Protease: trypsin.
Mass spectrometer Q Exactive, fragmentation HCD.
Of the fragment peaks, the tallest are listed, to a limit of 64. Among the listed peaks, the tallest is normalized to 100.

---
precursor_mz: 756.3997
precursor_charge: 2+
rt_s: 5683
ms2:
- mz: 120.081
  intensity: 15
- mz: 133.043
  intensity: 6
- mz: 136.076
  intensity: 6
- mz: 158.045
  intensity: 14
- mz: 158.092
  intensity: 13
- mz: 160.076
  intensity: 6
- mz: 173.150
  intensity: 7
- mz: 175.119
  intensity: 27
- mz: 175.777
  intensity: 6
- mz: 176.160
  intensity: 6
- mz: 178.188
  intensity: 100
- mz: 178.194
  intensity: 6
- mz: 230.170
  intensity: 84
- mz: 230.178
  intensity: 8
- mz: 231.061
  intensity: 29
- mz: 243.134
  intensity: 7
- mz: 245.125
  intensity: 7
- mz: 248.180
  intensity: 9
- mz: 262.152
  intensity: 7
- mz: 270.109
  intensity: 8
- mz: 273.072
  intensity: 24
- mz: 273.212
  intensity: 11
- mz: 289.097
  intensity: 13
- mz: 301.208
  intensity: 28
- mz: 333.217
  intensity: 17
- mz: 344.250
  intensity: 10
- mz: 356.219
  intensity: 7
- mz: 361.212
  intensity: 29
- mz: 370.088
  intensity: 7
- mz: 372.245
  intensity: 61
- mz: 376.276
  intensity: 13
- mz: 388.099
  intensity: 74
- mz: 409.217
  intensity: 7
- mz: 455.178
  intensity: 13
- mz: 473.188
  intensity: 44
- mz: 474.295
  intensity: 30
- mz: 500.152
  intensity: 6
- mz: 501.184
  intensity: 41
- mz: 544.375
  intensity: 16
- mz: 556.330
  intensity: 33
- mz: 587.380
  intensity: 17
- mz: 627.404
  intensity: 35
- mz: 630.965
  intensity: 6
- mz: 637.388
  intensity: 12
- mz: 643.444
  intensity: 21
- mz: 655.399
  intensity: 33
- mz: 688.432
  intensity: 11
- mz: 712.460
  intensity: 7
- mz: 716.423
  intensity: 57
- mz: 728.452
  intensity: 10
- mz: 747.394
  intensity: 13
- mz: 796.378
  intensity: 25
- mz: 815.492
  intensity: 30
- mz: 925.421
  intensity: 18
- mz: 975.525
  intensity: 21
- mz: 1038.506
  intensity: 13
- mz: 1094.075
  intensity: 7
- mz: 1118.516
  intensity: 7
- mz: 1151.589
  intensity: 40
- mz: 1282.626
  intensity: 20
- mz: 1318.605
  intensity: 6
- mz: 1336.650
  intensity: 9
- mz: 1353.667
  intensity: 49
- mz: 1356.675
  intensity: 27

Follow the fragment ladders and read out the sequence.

The precursor at m/z 756.3997 with charge 2+ has a neutral mass of 1510.785 Da.

y series from the C-terminal end, starting value H2O + H+ (19.018):
y1 175.119: +156.101 = R
y2 262.152: +87.033 = S
y3 409.217: +147.065 = F
y(n) 796.378: +387.161 = a gap that this step does not resolve
y(n) 925.421: +129.043 = E
y(n) 1038.506: +113.085 = L/I
y(n) 1151.589: +113.083 = L/I
From: last y ion; to: whole peptide (MH+); difference: 360.20 = M with the terminal +229.16

b ions, from the N-terminus, starting at a proton (1.007):
b1 361.212: +360.205 = M with the terminal +229.16
b2 474.295: +113.083 = L/I
b3 587.380: +113.085 = L/I
b4 716.423: +129.043 = E
b5 815.492: +99.069 = V
b6 975.525: +160.033 = C(+57.02)

From b 975.525, y 409.217 and the neutral mass: 128.06 = Q

For the matched peptide, [TMT6plex]-MLLEVC[Carbamidomethyl]QFSR, the calculated mass is 1510.784 Da. Telling L from I takes more than these masses.

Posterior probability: 99%
Assigned peaks: 175.119 y1, 262.152 y2, 409.217 y3, 796.378 y6, 925.421 y7, 1038.506 y8, 1151.589 y9, 361.212 b1, 474.295 b2, 587.380 b3, 716.423 b4, 815.492 b5, 975.525 b6, 158.092 y1-NH3, 245.125 y2-NH3, 333.217 a1, 688.432 a4, 747.394 precursor-H2O++, 356.219 int(LLE), 120.081 F immonium, 133.043 C(cam) immonium, 230.170 whole tag